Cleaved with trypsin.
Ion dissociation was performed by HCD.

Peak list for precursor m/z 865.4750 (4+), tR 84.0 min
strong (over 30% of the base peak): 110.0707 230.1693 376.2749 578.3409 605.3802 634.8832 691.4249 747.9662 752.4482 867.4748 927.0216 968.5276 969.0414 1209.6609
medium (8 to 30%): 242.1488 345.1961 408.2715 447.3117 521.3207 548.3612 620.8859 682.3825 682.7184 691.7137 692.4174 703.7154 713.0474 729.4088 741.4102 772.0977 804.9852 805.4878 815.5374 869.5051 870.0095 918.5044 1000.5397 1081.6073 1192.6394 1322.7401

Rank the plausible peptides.
[TMT6plex]-DLK[TMT6plex]PENILLNEDM[Oxidation]HIQITDFGTAK[TMT6plex] (confidence 0.99)

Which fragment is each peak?
110.0707 (immonium H), 230.1693 (whole tag), 242.1488 (internal IQ), 345.1961 (b1), 376.2749 (y1), 408.2715 (b3(2+)), 447.3117 (y2), 521.3207 (b5(2+)), 548.3612 (y3), 578.3409 (b6(2+)), 605.3802 (y4), 634.8832 (b7(2+)), 691.4249 (b8(2+)), 713.0474 (b14(3+)), 747.9662 (b9(2+)), 752.4482 (y5), 804.9852 (b10(2+)), 805.4878 (b10(2+) iso1), 815.5374 (b3), 867.4748 (y6), 869.5051 (b11(2+)), 870.0095 (b11(2+) iso1), 918.5044 (b12-NH3(2+)), 927.0216 (b12(2+)), 968.5276 (y7), 1000.5397 (b13(2+)), 1081.6073 (y8), 1192.6394 (y9-NH3), 1209.6609 (y9), 1322.7401 (y10)

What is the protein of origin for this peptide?
3-phosphoinositide-dependent protein kinase 1 (PDPK1, O15530, Homo sapiens), residues 205 to 228; it is shared, with other genes numbering 2.

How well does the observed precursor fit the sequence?
Error -0.8 ppm vs. calculated m/z 865.4757.